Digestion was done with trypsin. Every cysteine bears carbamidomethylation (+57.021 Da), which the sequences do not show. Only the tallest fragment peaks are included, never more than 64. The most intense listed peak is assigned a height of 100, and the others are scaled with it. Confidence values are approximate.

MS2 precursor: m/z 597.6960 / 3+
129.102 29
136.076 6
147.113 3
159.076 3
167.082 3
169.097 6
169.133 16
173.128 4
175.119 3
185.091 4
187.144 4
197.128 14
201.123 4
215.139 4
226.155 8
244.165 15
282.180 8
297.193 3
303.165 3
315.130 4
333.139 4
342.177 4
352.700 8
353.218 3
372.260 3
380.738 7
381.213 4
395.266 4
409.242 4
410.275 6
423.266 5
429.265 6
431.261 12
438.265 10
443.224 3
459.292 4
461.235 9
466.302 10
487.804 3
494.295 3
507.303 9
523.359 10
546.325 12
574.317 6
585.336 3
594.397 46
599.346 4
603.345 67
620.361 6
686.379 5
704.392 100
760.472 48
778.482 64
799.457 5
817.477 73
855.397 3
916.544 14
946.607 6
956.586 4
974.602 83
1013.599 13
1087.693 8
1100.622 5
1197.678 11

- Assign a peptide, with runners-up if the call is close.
  KPAILAPSPVITGSSKPK
Reliability: 99%

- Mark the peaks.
  y1 147.113
y2 244.165
y3 372.260
y4 459.292
y5 546.325
y6 603.345
y7 704.392
y7++ 352.700
y8 817.477
y8++ 409.242
y9 916.544
y10 1013.599
y10++ 507.303
y11 1100.622
y12 1197.678
y12++ 599.346
b2 226.155
b3 297.193
b4 410.275
b5 523.359
b6 594.397
b8 778.482
b10 974.602
b10++ 487.804
b11 1087.693
y1-H2O 129.102
y6-H2O 585.336
y7-H2O 686.379
b4-NH3++ 197.128
b8-H2O 760.472
b8-H2O++ 380.738
b9-H2O++ 429.265
b10-H2O 956.586
a10 946.607
internal TG 159.076
internal PS-H2O 167.082
internal PA 169.097
internal PS 185.091
internal IT-CO 187.144
internal IT 215.139
internal PAI 282.180
internal SSK 303.165
internal TGSS 333.139
internal PSPV 381.213
internal PAIL 395.266
internal PAILA 466.302
internal PSPVI 494.295

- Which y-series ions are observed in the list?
  y1, y2, y3, y4, y5, y6, y7, y8, y9, y10, y11 and y12.